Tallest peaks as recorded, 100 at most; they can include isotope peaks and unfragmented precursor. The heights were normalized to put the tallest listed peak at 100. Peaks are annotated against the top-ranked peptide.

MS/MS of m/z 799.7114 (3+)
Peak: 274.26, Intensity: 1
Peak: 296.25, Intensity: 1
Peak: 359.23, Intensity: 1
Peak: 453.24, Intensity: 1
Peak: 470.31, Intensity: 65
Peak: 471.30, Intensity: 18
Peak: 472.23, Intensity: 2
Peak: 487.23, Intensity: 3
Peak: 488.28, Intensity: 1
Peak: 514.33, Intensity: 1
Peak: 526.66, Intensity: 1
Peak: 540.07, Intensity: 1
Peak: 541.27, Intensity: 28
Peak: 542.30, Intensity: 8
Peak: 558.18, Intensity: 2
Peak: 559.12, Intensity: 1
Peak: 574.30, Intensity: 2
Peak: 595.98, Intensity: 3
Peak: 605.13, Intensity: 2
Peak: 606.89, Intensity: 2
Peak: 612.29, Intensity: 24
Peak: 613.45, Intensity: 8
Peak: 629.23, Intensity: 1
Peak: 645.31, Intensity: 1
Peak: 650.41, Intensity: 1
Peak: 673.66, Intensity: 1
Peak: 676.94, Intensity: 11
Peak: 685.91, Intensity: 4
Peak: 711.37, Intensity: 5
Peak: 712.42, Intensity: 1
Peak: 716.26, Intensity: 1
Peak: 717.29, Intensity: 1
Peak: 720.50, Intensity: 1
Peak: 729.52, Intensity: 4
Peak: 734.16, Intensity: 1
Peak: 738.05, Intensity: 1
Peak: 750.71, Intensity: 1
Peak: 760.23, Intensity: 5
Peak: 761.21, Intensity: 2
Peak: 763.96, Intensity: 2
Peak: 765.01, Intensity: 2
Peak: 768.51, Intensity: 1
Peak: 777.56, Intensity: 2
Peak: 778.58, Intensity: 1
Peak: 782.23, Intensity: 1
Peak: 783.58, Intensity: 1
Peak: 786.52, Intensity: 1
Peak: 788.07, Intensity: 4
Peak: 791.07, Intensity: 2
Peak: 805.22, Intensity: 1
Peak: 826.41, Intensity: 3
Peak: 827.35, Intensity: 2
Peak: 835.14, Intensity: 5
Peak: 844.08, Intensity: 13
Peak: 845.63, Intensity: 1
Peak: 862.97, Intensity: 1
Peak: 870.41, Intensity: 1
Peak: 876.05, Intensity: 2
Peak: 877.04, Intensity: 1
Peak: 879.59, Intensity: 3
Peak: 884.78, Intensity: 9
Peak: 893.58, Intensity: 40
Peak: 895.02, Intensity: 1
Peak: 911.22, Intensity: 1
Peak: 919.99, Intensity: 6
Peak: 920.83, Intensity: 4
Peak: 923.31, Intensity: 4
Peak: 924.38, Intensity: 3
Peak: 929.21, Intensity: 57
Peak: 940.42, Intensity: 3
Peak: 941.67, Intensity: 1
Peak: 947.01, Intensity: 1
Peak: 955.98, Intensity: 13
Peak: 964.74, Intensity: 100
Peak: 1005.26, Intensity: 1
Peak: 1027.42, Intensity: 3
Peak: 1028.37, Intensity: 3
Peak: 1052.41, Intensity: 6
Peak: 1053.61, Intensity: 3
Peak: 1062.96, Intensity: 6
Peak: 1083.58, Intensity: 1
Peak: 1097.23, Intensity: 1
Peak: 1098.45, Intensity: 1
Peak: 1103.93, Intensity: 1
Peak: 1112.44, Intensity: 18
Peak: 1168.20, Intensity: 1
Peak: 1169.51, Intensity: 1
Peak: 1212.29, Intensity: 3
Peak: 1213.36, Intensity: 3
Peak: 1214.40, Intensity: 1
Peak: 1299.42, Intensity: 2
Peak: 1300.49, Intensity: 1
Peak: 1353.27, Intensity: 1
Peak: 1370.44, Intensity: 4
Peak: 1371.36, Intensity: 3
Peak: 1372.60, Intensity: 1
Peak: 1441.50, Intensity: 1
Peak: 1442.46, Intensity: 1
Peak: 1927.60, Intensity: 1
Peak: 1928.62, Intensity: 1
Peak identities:
* 470.31 = y4
* 541.27 = y5 +A
* 612.29 = y6 +A
* 711.37 = y7 +V
* 826.41 = y8 +D
* 940.42 = y9 +N
* 1027.42 = y10 +S
* 955.98 = y18^2+
* 487.23 = b2 +(tmt)-EQ
* 760.23 = b5 +SGE
* 923.31 = b6 +Y
* 1052.41 = b7 +E
* 1212.29 = b8 +C(cam)
* 1370.44 = b10 +SA
* 685.91 = b10^2+
* 844.08 = b13^2+ +SND
* 893.58 = b14^2+ +V
* 929.21 = b15^2+ +A
* 964.74 = b16^2+ +A
* 1112.44 = b19^2+ +PVV
* 676.94 = b10-H2O^2+
* 919.99 = b15-H2O^2+
* 884.78 = b14-H2O^2+ or b14-NH3^2+
* 471.30 = y4 13C
* 488.28 = b2 13C
* 542.30 = y5 13C
* 613.45 = y6 13C
* 712.42 = y7 13C
* 761.21 = b5 13C
* 827.35 = y8 13C
* 924.38 = b6 13C
* 1053.61 = b7 13C
* 1213.36 = b8 13C
* 1371.36 = b10 13C
Top hit: (tmt)-EQSGEYEC(cam)SASNDVAAPVVR (confidence 0.99)
PTMs: a TMT 6/10/11-plex tag on the N-terminus and carbamidomethylation on C8; Theoretical neutral mass: 2396.1117 Da; Bond coverage: 13 of 19; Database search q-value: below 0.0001; Species: Mus musculus; Observed mass: 2396.112 Da

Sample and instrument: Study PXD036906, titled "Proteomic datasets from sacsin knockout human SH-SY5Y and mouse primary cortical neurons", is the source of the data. Derived from Mus musculus. Proteins were subjected to digestion with trypsin. The technique used to fragment the peptides was CID. Fragment masses are of low resolution, good to about 0.5 m/z.